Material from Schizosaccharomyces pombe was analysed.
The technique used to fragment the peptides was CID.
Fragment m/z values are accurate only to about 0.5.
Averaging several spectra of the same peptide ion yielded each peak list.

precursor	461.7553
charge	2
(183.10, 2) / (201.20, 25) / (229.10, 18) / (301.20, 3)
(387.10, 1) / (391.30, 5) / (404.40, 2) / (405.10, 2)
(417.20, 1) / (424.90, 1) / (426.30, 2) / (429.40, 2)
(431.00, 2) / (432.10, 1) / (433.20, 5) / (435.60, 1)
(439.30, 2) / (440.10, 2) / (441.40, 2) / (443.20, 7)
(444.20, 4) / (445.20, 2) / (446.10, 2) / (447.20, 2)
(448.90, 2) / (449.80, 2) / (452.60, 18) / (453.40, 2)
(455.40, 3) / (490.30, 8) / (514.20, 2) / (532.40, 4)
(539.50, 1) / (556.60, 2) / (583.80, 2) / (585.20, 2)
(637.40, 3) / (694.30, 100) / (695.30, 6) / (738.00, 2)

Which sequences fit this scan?
1. DIGFVPFK [confident, 99%]

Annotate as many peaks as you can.
201.20: a2+, 229.10: b2+, 391.30: y3+, 433.20: b4+, 452.60: prec-H2O++, 490.30: y4+, 532.40: b5+, 637.40: y5+, 694.30: y6+, 695.30: y6+ M+1

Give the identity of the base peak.
The signal at m/z 694.30 corresponds to y6+, namely the last 6 residues (GFVPFK), charge 1+.

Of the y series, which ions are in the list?
y3, y4, y5 and y6.

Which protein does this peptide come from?
ATP-dependent RNA helicase dbp9 (dbp9, O60080), residues 560 to 567.

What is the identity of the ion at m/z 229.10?
For m/z 229.10, the assignment is b2+: the first 2 residues (DI), charge 1+.